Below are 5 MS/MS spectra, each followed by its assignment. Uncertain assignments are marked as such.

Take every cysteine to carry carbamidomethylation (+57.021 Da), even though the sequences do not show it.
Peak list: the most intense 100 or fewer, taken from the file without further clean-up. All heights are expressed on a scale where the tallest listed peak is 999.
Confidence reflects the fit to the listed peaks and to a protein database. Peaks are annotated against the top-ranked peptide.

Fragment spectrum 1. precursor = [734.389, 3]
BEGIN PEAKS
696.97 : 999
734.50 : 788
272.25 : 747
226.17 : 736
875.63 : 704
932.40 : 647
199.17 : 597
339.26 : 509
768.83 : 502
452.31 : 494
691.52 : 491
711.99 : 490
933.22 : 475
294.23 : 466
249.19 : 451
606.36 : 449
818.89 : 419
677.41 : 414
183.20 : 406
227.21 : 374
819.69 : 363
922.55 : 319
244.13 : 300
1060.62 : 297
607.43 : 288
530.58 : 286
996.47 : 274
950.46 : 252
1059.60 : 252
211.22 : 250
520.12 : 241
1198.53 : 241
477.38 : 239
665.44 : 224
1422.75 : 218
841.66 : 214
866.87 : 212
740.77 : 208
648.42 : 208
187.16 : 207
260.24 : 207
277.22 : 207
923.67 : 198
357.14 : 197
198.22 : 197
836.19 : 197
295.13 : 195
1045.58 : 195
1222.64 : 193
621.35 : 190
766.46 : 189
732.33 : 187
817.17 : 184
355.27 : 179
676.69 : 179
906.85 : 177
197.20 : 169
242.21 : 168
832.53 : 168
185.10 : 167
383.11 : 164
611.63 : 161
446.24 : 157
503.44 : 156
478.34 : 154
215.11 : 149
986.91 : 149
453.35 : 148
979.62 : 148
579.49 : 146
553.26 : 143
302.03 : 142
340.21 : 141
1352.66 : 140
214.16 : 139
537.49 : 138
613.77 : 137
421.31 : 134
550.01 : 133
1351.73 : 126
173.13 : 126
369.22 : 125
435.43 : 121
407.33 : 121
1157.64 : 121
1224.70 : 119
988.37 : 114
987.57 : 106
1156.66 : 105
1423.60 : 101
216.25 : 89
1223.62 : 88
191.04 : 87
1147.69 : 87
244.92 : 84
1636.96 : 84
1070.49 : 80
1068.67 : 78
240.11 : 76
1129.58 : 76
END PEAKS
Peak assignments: 183.20: a_2, 211.22: b_2, 277.22: y_2-NH3, 294.23: y_2, 339.26: b_3, 407.33: y_3, 452.31: b_4, 453.35: b_4 isotope, 530.58: y_8++, 648.42: b_6-H2O or y_5-NH3, 665.44: y_5, 676.69: y_10++, 696.97: y_17+++, 711.99: y_11++, 768.83: y_12++ or b_13++, 818.89: y_13++, 832.53: b_8-H2O, 875.63: y_14++, 922.55: y_7, 923.67: y_7 isotope, 932.40: y_15++, 979.62: b_9, 996.47: y_16++, 1059.60: y_8, 1222.64: y_9, 1223.62: y_9 isotope, 1351.73: y_10, 1422.75: y_11, 1423.60: y_11 isotope, 1636.96: y_13
Match: LPQLLTLAEYHEQEEIFK, probability 0.99

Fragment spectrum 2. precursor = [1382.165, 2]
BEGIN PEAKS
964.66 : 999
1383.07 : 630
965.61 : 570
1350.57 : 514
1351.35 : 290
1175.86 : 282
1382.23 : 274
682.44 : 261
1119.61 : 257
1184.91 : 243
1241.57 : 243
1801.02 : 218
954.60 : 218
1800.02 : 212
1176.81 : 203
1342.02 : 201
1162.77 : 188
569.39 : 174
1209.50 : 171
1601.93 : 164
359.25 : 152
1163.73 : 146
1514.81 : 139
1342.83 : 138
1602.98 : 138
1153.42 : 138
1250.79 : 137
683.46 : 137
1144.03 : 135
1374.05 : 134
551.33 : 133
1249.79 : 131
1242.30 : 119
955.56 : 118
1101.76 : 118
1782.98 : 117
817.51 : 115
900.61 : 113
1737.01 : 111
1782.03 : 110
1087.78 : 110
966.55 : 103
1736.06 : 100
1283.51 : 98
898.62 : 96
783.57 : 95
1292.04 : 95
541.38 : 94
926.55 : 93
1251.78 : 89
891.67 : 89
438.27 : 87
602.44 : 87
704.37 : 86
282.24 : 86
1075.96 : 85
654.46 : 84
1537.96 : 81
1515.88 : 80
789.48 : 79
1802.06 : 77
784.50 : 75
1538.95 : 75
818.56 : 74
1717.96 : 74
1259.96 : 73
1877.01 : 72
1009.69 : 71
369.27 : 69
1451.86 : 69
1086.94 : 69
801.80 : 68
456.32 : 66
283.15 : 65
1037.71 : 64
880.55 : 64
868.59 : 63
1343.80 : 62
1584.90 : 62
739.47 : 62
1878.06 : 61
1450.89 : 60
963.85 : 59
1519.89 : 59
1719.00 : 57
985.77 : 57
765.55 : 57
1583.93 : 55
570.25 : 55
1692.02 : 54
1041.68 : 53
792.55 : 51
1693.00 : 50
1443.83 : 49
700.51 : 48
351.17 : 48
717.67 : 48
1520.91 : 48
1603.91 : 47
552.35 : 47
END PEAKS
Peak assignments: 359.25: b_3, 683.46: y_6, 704.37: b_7, 789.48: a_8, 817.51: b_8, 818.56: b_8 isotope, 900.61: b_18++, 926.55: a_9, 954.60: b_9, 955.56: b_9 isotope, 964.66: y_9, 965.61: y_9 isotope, 1087.78: y_21++, 1101.76: b_10, 1162.77: y_11, 1163.73: y_11 isotope, 1184.91: b_24++, 1249.79: y_12, 1443.83: b_14, 1514.81: b_15, 1515.88: b_15 isotope, 1583.93: b_16-H2O, 1584.90: b_16-NH3, 1601.93: b_16, 1602.98: b_16 isotope, 1782.03: b_18-H2O, 1800.02: b_18, 1801.02: b_18 isotope
Match: RSN[Deamidated]SSGNLHM[Oxidation]AGLTASPTPPSSSIITY, probability 0.75; or RSNSSGN[Deamidated]LHM[Oxidation]AGLTASPTPPSSSIITY, probability 0.20
The doubt is over which residue is modified.

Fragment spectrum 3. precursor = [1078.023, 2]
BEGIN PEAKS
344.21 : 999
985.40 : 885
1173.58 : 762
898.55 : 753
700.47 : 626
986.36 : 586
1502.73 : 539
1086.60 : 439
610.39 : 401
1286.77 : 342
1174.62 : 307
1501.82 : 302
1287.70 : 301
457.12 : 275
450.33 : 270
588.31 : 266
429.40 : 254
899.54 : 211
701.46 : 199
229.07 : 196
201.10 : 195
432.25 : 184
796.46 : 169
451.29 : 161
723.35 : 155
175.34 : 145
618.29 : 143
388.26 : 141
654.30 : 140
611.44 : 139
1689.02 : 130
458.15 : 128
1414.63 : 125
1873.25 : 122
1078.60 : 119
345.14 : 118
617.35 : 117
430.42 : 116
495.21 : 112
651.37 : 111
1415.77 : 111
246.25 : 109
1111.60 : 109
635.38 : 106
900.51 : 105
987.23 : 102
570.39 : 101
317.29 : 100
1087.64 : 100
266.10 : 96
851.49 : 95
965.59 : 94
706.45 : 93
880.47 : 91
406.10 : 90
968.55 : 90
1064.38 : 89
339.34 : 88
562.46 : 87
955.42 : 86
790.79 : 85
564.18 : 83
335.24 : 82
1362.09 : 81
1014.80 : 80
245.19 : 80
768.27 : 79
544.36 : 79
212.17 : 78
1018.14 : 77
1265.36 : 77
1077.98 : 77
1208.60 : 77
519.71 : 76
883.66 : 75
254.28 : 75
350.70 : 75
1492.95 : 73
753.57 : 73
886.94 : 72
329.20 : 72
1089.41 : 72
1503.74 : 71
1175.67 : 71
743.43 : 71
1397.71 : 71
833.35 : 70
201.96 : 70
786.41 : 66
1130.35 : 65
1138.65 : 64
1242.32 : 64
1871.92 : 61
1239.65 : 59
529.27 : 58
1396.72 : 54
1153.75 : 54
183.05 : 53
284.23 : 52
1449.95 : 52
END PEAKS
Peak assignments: 175.34: y_1, 246.25: y_2, 266.10: b_3-H2O, 284.23: b_3, 317.29: y_3, 388.26: y_4, 450.33: b_5-H2O, 529.27: y_6-NH3, 654.30: b_6, 700.47: y_8, 701.46: y_8 isotope, 723.35: b_7-H2O, 851.49: b_8-H2O, 880.47: y_10-H2O, 898.55: y_10, 899.54: y_10 isotope, 965.59: b_9-NH3, 968.55: y_11-NH3, 985.40: y_11 or y_20++, 1086.60: y_12, 1087.64: y_12 isotope, 1173.58: y_13, 1174.62: y_13 isotope, 1239.65: b_12-H2O, 1286.77: y_14, 1287.70: y_14 isotope, 1396.72: y_15-H2O, 1397.71: y_15-NH3, 1414.63: y_15, 1415.77: y_15 isotope, 1501.82: y_16, 1871.92: y_19
Match: EGPPSWSQLSTSPTPGSAAAAR, probability 0.99

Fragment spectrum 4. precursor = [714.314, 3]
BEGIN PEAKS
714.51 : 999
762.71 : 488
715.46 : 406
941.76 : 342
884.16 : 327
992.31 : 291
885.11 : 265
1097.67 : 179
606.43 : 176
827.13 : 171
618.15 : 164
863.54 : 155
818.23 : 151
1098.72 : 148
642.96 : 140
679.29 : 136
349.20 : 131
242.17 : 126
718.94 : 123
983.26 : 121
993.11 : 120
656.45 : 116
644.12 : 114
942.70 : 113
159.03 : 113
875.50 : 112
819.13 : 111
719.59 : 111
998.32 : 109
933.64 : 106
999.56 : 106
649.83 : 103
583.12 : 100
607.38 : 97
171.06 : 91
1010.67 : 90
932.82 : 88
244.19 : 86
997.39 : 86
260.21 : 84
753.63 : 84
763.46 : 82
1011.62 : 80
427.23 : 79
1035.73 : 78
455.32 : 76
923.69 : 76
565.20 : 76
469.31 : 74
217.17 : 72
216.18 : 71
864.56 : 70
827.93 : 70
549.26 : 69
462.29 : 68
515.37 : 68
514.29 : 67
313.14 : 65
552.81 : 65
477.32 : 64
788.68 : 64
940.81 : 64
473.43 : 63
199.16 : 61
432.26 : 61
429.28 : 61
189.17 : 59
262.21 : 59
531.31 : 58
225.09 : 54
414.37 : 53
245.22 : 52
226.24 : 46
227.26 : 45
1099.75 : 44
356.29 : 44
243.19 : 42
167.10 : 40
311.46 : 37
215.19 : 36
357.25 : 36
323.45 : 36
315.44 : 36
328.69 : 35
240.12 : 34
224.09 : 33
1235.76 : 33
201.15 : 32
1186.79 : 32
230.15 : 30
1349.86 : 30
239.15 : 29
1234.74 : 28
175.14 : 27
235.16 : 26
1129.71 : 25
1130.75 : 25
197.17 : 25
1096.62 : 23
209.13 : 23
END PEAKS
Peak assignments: 159.03: b_2, 175.14: y_3++, 242.17: b_3-H2O, 244.19: y_2-H2O, 260.21: b_3, 262.21: y_2, 349.20: y_3, 432.26: y_9++, 462.29: y_4, 531.31: y_5-H2O, 606.43: y_6, 618.15: b_6 or y_12++, 718.94: y_14++, 762.71: y_15++, 827.13: y_16++, 863.54: y_9, 864.56: y_9 isotope, 884.16: y_17++, 941.76: y_18++, 992.31: y_19++, 998.32: b_20++, 1010.67: y_10, 1035.73: y_20++, 1097.67: y_11, 1098.72: y_11 isotope, 1234.74: y_12, 1349.86: y_13
Match: ASTNN[Deamidated]ESSN[Deamidated]HSFGSLGSLSDK, probability 0.70; or ASTN[Deamidated]NESSN[Deamidated]HSFGSLGSLSDK, probability 0.25
The doubt is over which residue is modified.

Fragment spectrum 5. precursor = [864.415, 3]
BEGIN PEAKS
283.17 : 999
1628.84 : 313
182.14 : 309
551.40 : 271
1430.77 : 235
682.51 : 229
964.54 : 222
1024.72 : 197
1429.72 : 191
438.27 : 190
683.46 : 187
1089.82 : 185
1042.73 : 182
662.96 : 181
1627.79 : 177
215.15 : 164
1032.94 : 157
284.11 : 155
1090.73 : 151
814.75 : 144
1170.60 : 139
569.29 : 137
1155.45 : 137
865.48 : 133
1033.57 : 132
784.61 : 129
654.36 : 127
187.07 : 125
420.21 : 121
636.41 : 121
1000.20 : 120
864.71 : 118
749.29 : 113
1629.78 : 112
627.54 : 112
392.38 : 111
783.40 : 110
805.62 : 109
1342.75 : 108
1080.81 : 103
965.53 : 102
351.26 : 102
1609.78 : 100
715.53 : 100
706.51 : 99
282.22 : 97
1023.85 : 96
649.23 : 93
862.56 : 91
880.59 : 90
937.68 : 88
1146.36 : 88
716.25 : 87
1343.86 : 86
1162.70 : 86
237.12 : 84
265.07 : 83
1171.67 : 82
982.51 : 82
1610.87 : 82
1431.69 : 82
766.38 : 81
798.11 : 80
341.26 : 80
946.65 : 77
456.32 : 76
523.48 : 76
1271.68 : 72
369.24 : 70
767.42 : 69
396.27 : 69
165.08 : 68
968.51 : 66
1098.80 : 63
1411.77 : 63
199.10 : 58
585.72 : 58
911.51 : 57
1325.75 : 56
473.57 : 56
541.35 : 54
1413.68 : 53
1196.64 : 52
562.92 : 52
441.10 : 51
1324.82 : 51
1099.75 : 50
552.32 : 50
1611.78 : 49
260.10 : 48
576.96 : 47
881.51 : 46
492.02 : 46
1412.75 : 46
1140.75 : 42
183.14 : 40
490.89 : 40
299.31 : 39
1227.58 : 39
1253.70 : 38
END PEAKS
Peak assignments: 182.14: y_1, 283.17: y_2, 396.27: y_3, 585.72: b_12++, 627.54: b_13-H2O++, 636.41: b_13++, 662.96: b_14-H2O++, 683.46: y_6, 706.51: b_15-H2O++, 715.53: b_15++, 805.62: b_17-H2O++, 814.75: b_17++, 964.54: y_9, 965.53: y_9 isotope, 982.51: b_10-H2O, 1098.80: b_23++, 1155.45: b_24++, 1162.70: y_11, 1170.60: b_12, 1171.67: b_12 isotope, 1196.64: b_25-H2O++, 1253.70: b_13-H2O, 1271.68: b_13, 1342.75: b_14, 1343.86: b_14 isotope, 1411.77: b_15-H2O, 1412.75: b_15-H2O isotope, 1429.72: b_15, 1609.78: b_17-H2O, 1610.87: b_17-H2O isotope, 1627.79: b_17
Match: SN[Deamidated]SSGNLHMAGLTASPTPPSSSIITY, probability 0.60; or SNSSGN[Deamidated]LHMAGLTASPTPPSSSIITY, probability 0.30
The doubt is over which residue is modified.

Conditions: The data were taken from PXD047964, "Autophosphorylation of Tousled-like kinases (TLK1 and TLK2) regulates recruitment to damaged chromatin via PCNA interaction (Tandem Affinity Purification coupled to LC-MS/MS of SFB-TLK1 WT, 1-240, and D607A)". Source species: Homo sapiens. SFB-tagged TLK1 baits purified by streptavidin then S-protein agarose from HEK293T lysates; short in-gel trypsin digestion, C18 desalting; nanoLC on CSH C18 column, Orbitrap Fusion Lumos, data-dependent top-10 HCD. The digestion used trypsin. Source instrument: Orbitrap Fusion Lumos. Expect fragment mass errors of up to 0.5 m/z.